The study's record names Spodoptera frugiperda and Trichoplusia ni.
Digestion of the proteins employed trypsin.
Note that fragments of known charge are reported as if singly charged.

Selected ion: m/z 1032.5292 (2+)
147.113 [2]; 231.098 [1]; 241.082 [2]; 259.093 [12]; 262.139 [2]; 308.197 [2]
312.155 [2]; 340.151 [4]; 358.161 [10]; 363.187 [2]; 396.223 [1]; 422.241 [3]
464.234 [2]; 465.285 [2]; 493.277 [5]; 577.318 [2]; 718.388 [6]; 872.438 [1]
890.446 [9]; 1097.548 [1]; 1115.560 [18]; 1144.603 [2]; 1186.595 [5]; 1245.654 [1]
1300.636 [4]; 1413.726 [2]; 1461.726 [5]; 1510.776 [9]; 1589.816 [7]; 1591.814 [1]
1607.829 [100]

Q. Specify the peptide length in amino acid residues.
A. The peptide has 19 residues.

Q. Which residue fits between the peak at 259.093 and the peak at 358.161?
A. gap=99.068; residue=valine (V); residue mass=99.068

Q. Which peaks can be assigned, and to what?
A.
mz,ion
147.113,y1
262.139,y2
363.187,y3
464.234,y4
577.318,y5
890.446,y8
1115.560,y10
1186.595,y11
1300.636,y12
1413.726,y13
1510.776,y14
1607.829,y15
259.093,b2
358.161,b3
872.438,y8-H2O
1097.548,y10-H2O
1589.816,y15-H2O
241.082,b2-H2O
340.151,b3-H2O
231.098,a2
308.197,int PPL
396.223,int PLNA
422.241,int PPLN
493.277,int PPLNA

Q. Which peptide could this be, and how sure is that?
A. EEVVPPLNAPQPSELTTDK
Certainty: very high

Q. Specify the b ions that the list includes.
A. b2 and b3.

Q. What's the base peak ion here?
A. m/z 1607.829 is y15: the last 15 residues (PPLNAPQPSELTTDK), charge 1+.